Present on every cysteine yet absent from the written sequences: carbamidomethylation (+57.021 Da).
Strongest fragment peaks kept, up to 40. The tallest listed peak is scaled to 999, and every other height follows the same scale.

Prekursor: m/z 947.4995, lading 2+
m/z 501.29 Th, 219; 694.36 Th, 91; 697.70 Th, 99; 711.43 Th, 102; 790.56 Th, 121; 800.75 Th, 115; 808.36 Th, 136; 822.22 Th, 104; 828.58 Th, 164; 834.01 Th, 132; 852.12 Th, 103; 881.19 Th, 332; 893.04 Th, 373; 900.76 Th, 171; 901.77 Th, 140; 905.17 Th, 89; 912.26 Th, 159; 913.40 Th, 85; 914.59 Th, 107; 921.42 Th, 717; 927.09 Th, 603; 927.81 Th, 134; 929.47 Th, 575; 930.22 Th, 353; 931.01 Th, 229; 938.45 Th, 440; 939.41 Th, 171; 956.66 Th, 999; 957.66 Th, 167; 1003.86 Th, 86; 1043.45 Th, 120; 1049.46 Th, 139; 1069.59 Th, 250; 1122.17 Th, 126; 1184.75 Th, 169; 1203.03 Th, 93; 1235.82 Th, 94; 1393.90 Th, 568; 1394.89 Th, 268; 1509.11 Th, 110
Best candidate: NISADPLNIPAEELLER - 99%
Chemical formula: C82H136N22O29
Calculated mass: 1892.9844 Da
Mass error: +0.0 ppm
Intensity explained: 35%
Bonds covered: 7 of 16
Measured neutral mass: 1892.984 Da
Peak identities:
m/z 501.29 Th, 219 b5; 694.36 Th, 91 b7-NH3; 697.70 Th, 99 y12^2+; 711.43 Th, 102 b7; 790.56 Th, 121 y14^2+; 800.75 Th, 115 n/a; 808.36 Th, 136 b8-NH3; 822.22 Th, 104 n/a; 828.58 Th, 164 n/a; 834.01 Th, 132 y15^2+; 852.12 Th, 103 n/a; 881.19 Th, 332 n/a; 893.04 Th, 373 n/a; 900.76 Th, 171 n/a; 901.77 Th, 140 n/a; 905.17 Th, 89 n/a; 912.26 Th, 159 n/a; 913.40 Th, 85 n/a; 914.59 Th, 107 n/a; 921.42 Th, 717 n/a; 927.09 Th, 603 n/a; 927.81 Th, 134 n/a; 929.47 Th, 575 n/a; 930.22 Th, 353 n/a; 931.01 Th, 229 n/a; 938.45 Th, 440 n/a; 939.41 Th, 171 n/a; 956.66 Th, 999 y8; 957.66 Th, 167 y8 isotope; 1003.86 Th, 86 n/a; 1043.45 Th, 120 n/a; 1049.46 Th, 139 n/a; 1069.59 Th, 250 y9; 1122.17 Th, 126 n/a; 1184.75 Th, 169 n/a; 1203.03 Th, 93 n/a; 1235.82 Th, 94 b12; 1393.90 Th, 568 y12; 1394.89 Th, 268 y12 isotope; 1509.11 Th, 110 n/a

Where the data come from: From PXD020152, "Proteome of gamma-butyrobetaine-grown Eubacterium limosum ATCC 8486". Derived from Eubacterium limosum. Proteins were subjected to digestion with trypsin. Instrument: Orbitrap Fusion. MS2 resolution: low (0.5 m/z tolerance).